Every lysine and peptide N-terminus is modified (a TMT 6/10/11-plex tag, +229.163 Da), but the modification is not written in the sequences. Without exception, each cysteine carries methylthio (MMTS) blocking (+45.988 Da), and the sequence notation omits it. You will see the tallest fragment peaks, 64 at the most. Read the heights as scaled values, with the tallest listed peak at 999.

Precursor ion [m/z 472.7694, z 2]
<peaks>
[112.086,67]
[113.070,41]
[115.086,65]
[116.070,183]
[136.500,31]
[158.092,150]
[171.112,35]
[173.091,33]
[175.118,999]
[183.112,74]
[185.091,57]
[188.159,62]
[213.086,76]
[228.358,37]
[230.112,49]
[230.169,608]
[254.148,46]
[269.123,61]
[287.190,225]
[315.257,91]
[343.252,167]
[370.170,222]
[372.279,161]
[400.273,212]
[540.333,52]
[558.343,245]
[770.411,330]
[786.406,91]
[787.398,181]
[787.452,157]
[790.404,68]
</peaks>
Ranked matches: {"GLASPDR": "90%"}
Monoisotopic mass: 943.5290 Da | Intensity explained: 63% | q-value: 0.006 | From protein: A-kinase anchor protein 12 (Akap12, Q5QD51) | Protein's organism: Rattus norvegicus | Precursor neutral mass: 943.524 Da | Order taken from the database: A3-S4, P5-D6
Matched peaks: imm. R-NH3 = 112.086, y1-NH3+ = 158.092, y1+ = 175.118, int(SP) = 185.091, int(PD) = 213.086, cleaved tag = 230.169, b1+ = 287.190, y3-NH3+ = 370.170, a2+ = 372.279, b2+ = 400.273, b4-H2O+ = 540.333, b4+ = 558.343

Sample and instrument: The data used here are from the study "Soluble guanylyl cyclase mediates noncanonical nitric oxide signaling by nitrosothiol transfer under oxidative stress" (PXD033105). Species in the dataset: Mus musculus and Rattus norvegicus. Digest: trypsin. The data come from Q Exactive HF.